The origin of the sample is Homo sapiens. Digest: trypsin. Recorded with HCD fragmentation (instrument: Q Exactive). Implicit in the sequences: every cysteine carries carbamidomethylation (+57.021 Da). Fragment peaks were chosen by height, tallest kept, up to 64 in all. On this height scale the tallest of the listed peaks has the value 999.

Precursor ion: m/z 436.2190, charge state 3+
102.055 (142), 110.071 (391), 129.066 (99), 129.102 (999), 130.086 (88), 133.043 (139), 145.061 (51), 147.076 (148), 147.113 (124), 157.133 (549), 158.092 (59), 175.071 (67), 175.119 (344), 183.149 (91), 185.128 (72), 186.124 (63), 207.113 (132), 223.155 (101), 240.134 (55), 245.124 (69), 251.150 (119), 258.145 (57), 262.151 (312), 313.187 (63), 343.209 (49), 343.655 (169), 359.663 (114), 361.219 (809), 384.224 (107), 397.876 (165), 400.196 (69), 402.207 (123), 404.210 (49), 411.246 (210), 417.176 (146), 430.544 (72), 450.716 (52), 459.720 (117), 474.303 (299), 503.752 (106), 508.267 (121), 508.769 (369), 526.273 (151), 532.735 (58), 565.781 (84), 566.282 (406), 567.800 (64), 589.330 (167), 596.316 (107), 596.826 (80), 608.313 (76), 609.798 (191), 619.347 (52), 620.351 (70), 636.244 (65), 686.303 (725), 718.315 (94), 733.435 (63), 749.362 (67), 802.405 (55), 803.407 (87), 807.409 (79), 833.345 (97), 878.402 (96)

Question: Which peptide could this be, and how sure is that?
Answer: DGKKECDIVSR (high, 99%)

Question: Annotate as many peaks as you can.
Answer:
102.055,imm(E)
133.043,imm(C(cam))
145.061,a2
158.092,y1-17
175.119,y1
245.124,y2-17
262.151,y2
343.209,y3-18
359.663,b6(2+)
361.219,y3
397.876,y10(3+)
417.176,b7(2+)
430.544,prec-17(3+)
474.303,y4
503.752,y8(2+)
567.800,y9(2+)
589.330,y5
596.316,y10(2+)
718.315,b6
749.362,y6
833.345,b7
878.402,y7